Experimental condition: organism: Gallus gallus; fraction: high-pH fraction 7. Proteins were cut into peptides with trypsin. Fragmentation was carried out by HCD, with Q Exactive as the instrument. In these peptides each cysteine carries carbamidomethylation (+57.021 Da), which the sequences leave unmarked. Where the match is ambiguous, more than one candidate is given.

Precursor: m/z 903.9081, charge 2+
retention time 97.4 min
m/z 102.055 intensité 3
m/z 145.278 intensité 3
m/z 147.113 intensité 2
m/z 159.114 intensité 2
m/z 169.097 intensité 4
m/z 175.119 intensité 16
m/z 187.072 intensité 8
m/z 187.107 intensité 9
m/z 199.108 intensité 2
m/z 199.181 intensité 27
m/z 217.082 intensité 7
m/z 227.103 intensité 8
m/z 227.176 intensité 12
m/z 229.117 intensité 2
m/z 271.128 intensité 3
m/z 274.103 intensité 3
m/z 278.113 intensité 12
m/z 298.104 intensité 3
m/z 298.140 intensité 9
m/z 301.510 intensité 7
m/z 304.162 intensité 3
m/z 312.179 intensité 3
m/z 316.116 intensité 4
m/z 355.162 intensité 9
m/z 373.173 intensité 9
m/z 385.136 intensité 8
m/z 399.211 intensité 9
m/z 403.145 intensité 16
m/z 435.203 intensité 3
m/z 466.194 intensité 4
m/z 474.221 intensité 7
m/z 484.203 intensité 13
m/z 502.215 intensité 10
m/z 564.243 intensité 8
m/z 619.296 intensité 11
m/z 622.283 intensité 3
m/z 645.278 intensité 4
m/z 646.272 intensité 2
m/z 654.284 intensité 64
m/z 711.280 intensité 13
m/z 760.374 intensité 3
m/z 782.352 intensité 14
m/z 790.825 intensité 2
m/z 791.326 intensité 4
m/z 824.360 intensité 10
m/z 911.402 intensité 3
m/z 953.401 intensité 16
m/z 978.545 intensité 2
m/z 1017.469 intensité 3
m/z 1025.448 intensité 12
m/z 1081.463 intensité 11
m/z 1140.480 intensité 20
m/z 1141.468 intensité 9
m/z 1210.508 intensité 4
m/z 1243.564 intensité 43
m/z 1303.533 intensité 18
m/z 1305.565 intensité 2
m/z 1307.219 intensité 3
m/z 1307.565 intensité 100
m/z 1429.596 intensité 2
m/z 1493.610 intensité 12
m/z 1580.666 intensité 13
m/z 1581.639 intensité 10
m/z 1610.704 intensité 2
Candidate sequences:
#1 LISW[+3.9949]YDNEYGYSHR | fairly confident
Modifications: oxidation to kynurenine on W4
Theoretical neutral mass: 1805.8009 Da
Error: +0.4 ppm
Residues whose order the peaks leave open: D6-N7, G10-Y11
Assignments: 199.18 [a2] | 1140.48 [y9] | 1303.53 [y10] | 175.12 [y1] | 782.35 [y6] | 1493.61 [y11] | 227.18 [b2] | 619.30 [y5] | 399.21 [y3] | 791.33 [y12 2+ isotope] | 911.40 [y7] | 102.06 [imm E] | 312.18 [y2] | 790.83 [y12 2+]